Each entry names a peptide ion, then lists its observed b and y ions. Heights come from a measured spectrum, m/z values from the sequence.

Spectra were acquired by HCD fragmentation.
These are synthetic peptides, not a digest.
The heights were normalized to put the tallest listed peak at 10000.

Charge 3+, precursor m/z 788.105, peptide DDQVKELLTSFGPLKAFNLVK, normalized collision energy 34
147.113:10000 (y1)
231.061:2632 (b2)
246.181:2632 (y2)
359.120:8423 (b3)
359.265:1053 (y3)
458.188:2896 (b4)
515.326:2106 (y9(2+))
521.774:1053 (b9(2+))
543.837:2632 (y10(2+))
660.887:1053 (y12(2+))
691.414:3157 (y6)
711.411:1316 (y13(2+))
715.326:2632 (b6)
819.509:2368 (y7)
828.410:2632 (b7)
941.494:2106 (b8)
953.064:2106 (y17(2+))
1002.525:2106 (b18(2+))
1029.646:1578 (y9)
1042.542:1316 (b9)
1086.667:1578 (y10)

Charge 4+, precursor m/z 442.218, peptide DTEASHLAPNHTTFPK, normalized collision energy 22
147.113:500 (y1)
217.082:2700 (b2)
244.166:800 (y2)
365.698:500 (y6(2+))
421.560:600 (y11(3+))
450.570:1600 (y12(3+))
471.246:1400 (y8(2+))
474.249:4600 (y13(3+))
492.282:400 (y4)
506.764:900 (y9(2+))
517.263:10000 (y14(3+))
550.946:1200 (y15(3+))
563.306:500 (y10(2+))
593.329:900 (y5)
631.836:400 (y11(2+))
710.870:500 (y13(2+))

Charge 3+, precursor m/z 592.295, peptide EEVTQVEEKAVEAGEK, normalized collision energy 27
147.113:300 (y1)
259.092:1100 (b2)
333.177:200 (y3)
358.161:200 (b3)
404.214:600 (y4)
416.232:300 (y8(2+))
480.753:400 (y9(2+))
533.257:800 (y5)
536.761:400 (b9(2+))
545.275:1200 (y10(2+))
594.809:4199 (y11(2+))
632.325:600 (y6)
658.838:3301 (y12(2+))
703.362:800 (y7)
709.362:10000 (y13(2+))
758.896:4299 (y14(2+))
823.418:300 (y15(2+))
831.457:300 (y8)
960.500:300 (y9)
1089.542:400 (y10)
1188.611:300 (y11)

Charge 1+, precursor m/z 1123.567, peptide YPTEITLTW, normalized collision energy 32
205.097:900 (y1)
261.123:3000 (b2)
306.145:2100 (y2)
362.171:2900 (b3)
491.214:10000 (b4)
604.298:3999 (b5)
705.345:3201 (b6)
818.429:1200 (b7)
919.477:500 (b8)

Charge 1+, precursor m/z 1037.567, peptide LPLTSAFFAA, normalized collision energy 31
211.144:10000 (b2)
324.228:4399 (b3)
425.276:6001 (b4)
512.308:3799 (b5)
583.345:7798 (b6)
730.413:6899 (b7)
877.482:3601 (b8)

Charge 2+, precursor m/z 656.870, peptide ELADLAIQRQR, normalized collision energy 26
175.119:1000 (y1)
243.134:300 (b2)
303.178:300 (y2)
429.198:700 (b4)
442.775:10000 (y7(2+))
500.288:500 (y8(2+))
535.807:400 (y9(2+))
542.282:300 (b5)
592.349:2100 (y10(2+))
613.319:400 (b6)
1010.563:400 (b9)
1138.621:600 (b10)

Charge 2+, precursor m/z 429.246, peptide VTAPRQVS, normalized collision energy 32
106.050:600 (y1)
201.123:2300 (b2)
293.669:1000 (y5(2+))
327.190:200 (b6(2+))
329.188:300 (y6(2+))
489.278:500 (y4)
525.314:200 (b5)
586.331:8599 (y5)
653.373:1100 (b6)
657.368:10000 (y6)
752.441:200 (b7)
758.416:7300 (y7)

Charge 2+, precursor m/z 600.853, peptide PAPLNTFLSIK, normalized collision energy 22
147.113:100 (y1)
169.097:2100 (b2)
347.229:200 (y3)
379.234:200 (b4)
516.808:10000 (y9(2+))
552.327:800 (y10(2+))
607.381:100 (y5)
708.429:100 (y6)
822.472:600 (y7)
935.556:200 (y8)
1032.609:3601 (y9)
1103.646:200 (y10)

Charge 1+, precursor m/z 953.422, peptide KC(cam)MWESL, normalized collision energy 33
132.102:1594 (y1)
219.134:1594 (y2)
289.133:9565 (b2)
348.177:1014 (y3)
420.173:10000 (b3)
606.253:6230 (b4)
665.296:870 (y5)
735.295:8984 (b5)
822.327:3914 (b6)
825.327:724 (y6)

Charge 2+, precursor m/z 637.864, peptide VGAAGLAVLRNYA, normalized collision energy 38
157.097:500 (b2)
228.134:10000 (b3)
253.118:600 (y2)
299.171:2100 (b4)
356.193:900 (b5)
367.161:200 (y3)
469.277:900 (b6)
523.262:2000 (y4)
540.314:300 (b7)
636.346:3501 (y5)
735.415:4199 (y6)
806.452:7900 (y7)
908.568:200 (b10)
919.536:1500 (y8)
976.557:5098 (y9)
1022.611:300 (b11)
1047.595:900 (y10)

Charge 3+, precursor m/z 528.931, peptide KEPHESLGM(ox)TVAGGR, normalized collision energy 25
280.661:555 (y6(2+))
289.162:2222 (y3)
311.153:555 (b5(2+))
354.179:555 (y7(2+))
354.669:1111 (b6(2+))
360.199:10000 (y4)
411.211:1111 (b7(2+))
439.232:555 (y9(2+))
439.722:1666 (b8(2+))
459.267:3333 (y5)
492.257:555 (b4)
513.240:5000 (b9(2+))
560.315:5000 (y6)
563.763:3889 (b10(2+))
613.298:3889 (b11(2+))
615.798:555 (y12(2+))
621.299:555 (b5)
648.816:1666 (b12(2+))
664.325:4443 (y13(2+))
707.350:555 (y7)
708.331:555 (b6)
728.846:1111 (y14(2+))
764.372:2222 (y8)
821.415:1111 (b7)
878.437:1111 (b8)

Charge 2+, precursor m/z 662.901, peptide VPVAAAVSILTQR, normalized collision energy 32
175.119:500 (y1)
197.128:5601 (b2)
296.197:1400 (b3)
303.178:200 (y2)
367.234:2000 (b4)
404.225:700 (y3)
438.271:1100 (b5)
509.308:2000 (b6)
517.309:1200 (y4)
608.377:300 (b7)
613.367:2800 (y12(2+))
630.393:1000 (y5)
717.425:5601 (y6)
816.494:4399 (y7)
887.531:6401 (y8)
958.568:5801 (y9)
1029.605:10000 (y10)
1128.674:4700 (y11)
1225.726:700 (y12)